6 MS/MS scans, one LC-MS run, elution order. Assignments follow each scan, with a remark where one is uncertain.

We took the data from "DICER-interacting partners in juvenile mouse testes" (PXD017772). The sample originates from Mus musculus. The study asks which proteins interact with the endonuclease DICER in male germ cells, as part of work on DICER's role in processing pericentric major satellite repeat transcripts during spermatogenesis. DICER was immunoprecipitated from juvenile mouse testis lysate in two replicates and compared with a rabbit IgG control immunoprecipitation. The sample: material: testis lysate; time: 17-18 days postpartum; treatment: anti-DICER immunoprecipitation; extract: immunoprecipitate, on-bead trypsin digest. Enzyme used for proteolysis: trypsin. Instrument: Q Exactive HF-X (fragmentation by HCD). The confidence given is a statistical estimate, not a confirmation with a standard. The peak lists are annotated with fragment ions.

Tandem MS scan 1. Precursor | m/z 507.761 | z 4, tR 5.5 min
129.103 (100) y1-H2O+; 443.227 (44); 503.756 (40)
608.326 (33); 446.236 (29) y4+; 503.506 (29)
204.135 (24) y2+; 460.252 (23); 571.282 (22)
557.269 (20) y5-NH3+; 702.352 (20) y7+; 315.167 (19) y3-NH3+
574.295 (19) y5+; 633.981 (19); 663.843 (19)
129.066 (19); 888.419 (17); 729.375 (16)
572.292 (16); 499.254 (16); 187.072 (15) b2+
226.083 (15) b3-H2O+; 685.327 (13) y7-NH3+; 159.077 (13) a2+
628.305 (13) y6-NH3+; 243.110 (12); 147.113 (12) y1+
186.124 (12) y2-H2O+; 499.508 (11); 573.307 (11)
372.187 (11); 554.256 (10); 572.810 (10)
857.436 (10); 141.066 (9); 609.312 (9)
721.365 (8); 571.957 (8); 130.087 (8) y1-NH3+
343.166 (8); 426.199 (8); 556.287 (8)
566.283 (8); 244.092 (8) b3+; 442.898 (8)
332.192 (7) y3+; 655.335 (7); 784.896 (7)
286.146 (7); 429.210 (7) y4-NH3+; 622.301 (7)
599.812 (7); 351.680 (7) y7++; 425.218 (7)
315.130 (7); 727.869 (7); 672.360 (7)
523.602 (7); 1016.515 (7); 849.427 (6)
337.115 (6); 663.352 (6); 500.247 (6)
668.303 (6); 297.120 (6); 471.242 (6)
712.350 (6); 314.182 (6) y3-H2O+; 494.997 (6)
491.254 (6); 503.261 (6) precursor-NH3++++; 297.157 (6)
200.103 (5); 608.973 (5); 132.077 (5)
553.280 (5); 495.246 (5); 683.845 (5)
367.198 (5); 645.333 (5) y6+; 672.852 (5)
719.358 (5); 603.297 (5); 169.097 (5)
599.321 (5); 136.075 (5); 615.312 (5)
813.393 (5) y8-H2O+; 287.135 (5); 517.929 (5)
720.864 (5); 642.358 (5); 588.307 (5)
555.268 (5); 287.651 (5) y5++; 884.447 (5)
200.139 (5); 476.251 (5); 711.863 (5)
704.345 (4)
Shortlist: {"GEGVQNQAKKGVEGAQNQGK as its M+1 isotope": 0.40, "GEGVQN(+0.98)QAKKGVEGAQNQGK": 0.30, "GEGVQNQ(+0.98)AKKGVEGAQNQGK": 0.10, "GEGVQ(+0.98)NQAKKGVEGAQNQGK": 0.10}

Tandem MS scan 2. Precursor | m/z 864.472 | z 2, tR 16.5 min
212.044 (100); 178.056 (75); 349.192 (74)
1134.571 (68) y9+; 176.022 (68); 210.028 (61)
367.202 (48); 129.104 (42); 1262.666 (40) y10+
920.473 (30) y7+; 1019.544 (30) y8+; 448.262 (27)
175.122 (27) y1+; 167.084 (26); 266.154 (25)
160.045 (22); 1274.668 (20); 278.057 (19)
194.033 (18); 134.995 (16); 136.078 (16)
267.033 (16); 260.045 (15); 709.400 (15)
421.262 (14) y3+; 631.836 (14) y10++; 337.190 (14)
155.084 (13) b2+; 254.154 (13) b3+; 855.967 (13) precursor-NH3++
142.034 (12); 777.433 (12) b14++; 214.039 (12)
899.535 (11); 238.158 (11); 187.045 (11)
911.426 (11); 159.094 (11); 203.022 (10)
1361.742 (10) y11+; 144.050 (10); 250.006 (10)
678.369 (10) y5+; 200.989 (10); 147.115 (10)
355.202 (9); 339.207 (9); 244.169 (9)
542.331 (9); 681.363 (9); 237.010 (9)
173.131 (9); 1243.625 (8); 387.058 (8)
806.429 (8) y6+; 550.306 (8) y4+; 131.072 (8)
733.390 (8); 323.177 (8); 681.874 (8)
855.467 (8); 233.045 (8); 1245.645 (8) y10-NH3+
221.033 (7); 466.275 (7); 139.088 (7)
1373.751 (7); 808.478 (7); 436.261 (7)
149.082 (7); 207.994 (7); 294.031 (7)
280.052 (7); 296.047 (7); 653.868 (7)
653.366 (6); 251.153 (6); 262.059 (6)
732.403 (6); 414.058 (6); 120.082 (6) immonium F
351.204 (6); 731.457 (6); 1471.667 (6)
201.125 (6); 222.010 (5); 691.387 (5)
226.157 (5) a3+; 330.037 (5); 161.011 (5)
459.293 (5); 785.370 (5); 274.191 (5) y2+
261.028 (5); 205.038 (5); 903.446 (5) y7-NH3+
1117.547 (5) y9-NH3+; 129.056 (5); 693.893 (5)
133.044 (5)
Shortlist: {"PGVLVKDVNQQEFVR": 0.75, "something else": 0.25}

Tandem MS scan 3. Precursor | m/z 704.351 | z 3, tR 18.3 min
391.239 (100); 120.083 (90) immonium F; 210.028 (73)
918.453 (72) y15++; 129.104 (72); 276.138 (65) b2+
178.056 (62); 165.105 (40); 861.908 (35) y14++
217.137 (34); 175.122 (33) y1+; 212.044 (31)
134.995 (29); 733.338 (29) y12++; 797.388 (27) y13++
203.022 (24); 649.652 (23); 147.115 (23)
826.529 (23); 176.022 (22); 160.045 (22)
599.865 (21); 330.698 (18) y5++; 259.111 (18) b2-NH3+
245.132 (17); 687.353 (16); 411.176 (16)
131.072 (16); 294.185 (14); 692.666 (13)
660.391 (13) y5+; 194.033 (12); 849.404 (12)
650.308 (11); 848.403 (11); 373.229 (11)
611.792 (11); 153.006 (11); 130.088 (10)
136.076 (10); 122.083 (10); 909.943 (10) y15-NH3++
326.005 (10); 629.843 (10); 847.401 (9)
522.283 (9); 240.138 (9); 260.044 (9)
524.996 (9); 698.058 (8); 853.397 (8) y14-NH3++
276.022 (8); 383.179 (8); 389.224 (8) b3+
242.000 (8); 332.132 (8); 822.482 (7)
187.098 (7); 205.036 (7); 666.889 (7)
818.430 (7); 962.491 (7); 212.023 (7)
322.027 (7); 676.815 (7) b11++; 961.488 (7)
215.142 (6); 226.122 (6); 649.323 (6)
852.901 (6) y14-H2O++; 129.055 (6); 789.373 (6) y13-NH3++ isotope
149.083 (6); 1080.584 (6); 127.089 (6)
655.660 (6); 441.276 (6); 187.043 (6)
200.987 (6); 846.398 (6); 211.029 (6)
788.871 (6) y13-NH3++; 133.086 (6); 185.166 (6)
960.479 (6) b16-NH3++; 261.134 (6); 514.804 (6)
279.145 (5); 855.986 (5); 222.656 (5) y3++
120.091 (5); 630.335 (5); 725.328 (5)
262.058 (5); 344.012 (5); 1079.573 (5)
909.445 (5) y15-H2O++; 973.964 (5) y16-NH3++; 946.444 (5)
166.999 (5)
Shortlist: {"FQLEKNEM(+15.99)QGMVSELRR": 0.45, "FQLEKNEMQGM(+15.99)VSELRR": 0.30, "something else": 0.25}
Positional isomers that this scan does not fully resolve.

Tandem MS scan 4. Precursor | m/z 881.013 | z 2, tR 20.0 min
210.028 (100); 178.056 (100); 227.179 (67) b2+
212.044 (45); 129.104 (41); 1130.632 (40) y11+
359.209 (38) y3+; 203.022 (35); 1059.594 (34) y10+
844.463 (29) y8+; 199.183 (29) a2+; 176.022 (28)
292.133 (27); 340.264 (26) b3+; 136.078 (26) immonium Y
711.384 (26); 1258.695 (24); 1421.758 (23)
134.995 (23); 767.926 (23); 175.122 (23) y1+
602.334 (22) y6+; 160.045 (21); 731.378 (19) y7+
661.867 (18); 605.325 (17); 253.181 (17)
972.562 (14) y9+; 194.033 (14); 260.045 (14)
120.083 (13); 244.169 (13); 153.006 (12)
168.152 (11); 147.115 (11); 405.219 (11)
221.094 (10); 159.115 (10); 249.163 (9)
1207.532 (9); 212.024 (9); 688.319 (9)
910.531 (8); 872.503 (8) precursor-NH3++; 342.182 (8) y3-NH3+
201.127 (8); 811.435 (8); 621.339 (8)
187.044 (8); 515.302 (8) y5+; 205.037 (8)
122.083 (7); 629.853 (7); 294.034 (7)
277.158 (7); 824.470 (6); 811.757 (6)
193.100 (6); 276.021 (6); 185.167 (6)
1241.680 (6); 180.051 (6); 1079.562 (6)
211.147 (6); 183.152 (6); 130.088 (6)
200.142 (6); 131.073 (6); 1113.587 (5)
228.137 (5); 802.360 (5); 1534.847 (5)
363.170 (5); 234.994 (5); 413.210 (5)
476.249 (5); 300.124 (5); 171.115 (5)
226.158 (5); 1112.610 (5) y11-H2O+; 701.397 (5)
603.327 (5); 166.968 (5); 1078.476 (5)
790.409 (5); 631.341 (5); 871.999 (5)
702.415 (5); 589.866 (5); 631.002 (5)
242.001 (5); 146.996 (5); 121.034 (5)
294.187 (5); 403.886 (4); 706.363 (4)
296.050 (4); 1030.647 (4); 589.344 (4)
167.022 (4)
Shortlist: {"LLIYKASKLESGVPSR": 0.75, "something else": 0.25}

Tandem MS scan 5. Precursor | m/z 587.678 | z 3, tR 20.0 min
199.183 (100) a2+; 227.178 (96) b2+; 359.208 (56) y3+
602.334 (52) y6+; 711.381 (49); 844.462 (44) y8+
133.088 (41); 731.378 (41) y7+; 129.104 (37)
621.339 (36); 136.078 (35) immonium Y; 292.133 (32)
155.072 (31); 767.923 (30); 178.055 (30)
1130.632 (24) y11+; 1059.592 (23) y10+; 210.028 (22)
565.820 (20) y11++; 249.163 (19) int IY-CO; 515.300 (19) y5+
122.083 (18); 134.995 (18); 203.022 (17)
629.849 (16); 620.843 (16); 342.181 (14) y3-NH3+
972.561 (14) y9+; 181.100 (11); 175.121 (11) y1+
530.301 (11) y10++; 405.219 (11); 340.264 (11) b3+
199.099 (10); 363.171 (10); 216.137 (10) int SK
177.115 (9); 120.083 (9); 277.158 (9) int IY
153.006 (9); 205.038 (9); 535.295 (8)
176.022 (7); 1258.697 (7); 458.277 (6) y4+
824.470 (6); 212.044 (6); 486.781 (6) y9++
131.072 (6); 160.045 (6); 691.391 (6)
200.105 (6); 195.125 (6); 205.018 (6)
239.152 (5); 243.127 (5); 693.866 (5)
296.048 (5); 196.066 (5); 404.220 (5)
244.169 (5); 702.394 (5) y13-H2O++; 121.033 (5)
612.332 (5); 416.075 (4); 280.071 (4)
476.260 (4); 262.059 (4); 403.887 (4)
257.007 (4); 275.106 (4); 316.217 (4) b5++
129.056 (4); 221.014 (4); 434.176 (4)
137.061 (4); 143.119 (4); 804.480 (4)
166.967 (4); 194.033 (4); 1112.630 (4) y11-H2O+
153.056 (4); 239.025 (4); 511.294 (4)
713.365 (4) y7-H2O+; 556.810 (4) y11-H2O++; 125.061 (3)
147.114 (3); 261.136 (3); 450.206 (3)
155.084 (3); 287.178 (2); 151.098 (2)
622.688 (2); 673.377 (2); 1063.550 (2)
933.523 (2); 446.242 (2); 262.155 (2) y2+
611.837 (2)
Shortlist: {"LLIYKASKLESGVPSR": 0.75, "something else": 0.25}

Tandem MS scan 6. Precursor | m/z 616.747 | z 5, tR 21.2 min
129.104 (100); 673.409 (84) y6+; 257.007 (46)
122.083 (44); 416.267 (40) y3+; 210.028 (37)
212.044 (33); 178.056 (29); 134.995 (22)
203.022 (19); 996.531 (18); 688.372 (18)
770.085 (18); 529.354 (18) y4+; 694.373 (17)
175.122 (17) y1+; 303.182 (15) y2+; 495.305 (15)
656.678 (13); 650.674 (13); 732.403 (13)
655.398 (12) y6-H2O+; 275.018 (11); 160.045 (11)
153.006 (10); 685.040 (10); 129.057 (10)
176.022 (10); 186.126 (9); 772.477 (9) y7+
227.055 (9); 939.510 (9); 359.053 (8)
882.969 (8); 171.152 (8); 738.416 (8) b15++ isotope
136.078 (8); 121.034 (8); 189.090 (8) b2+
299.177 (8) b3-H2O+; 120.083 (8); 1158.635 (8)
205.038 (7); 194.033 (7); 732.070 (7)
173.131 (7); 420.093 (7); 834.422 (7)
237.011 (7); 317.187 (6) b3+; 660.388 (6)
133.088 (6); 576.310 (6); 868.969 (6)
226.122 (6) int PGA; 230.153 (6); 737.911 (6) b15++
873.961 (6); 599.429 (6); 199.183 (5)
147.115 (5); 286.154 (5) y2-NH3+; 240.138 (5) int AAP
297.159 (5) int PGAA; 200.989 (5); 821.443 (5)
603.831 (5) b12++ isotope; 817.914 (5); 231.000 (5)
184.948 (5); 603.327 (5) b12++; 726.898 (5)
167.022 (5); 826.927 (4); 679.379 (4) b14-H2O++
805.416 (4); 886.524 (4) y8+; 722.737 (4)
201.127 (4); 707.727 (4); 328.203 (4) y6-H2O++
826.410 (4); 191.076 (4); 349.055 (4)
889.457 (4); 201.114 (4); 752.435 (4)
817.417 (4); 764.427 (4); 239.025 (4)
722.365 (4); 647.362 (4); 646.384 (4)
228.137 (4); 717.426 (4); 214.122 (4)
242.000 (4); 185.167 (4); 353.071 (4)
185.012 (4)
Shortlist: {"STKPGAAPTEHKGLVPHNGSLINVGSLLQR as its M+1 isotope": 0.70, "STKPGAAPTEHKGLVPHN(+0.98)GSLINVGSLLQR": 0.15}
The extra dalton could be deamidation or an isotope peak.